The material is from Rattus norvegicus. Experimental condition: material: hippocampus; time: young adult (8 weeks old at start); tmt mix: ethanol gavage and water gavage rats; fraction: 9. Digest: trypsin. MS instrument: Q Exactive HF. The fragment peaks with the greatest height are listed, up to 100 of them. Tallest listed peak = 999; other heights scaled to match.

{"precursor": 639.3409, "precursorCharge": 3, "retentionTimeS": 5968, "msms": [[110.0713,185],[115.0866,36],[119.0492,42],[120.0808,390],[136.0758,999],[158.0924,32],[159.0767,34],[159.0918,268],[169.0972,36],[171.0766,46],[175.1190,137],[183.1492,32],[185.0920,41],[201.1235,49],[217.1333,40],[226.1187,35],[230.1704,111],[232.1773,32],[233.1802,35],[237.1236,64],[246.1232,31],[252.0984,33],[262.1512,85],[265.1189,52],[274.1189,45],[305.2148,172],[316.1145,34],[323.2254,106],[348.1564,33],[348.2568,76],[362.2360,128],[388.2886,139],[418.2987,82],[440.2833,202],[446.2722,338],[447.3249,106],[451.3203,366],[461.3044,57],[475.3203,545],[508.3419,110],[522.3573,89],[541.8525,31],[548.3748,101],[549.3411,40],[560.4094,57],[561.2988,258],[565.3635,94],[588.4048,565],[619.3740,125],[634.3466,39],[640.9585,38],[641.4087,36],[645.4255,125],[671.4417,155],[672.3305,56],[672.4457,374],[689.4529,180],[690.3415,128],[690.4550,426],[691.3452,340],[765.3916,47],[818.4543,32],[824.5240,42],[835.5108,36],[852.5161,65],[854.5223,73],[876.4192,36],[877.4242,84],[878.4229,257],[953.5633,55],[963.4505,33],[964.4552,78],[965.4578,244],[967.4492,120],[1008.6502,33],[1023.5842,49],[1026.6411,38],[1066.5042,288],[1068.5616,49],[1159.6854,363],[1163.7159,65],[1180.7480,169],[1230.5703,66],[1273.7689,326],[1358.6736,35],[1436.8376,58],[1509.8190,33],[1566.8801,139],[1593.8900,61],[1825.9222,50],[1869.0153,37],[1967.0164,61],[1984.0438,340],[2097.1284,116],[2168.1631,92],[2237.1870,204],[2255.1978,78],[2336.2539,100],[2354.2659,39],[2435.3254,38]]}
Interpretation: [TMTpro]-GLLTYTSWEDALSR [confident, 99%]
Chemical formula: C80[13C]7H135N19[15N]2O27
Calculated mass: 1915.0012 Da
Mass error: -0.2 ppm
Intensity explained: 35%
Bonds covered: 12 of 13
Protein match: NADH-ubiquinone oxidoreductase 75 kDa subunit, mitochondrial (Ndufs1, Q66HF1)
Taxon: Rattus norvegicus
Neutral mass: 1915.001 Da
Order not shown by the fragments: A11-L12
Assigned peaks:
Imm-Y: 136.0758
y1-NH3: 158.0924
Imm-W: 159.0918
y1: 175.1190
y2: 262.1512
tag ion: 305.2148
internal EDA: 316.1145
b1: 362.2360
y4: 446.2722
a2: 447.3249
b2: 475.3203
a3: 560.4094
y5: 561.2988
b3: 588.4048
b4-H2O: 671.4417
y6-H2O: 672.3305
b4: 689.4529
y6: 690.3415
a5: 824.5240
b5: 852.5161
y7: 876.4192
b6: 953.5633
y8: 963.4505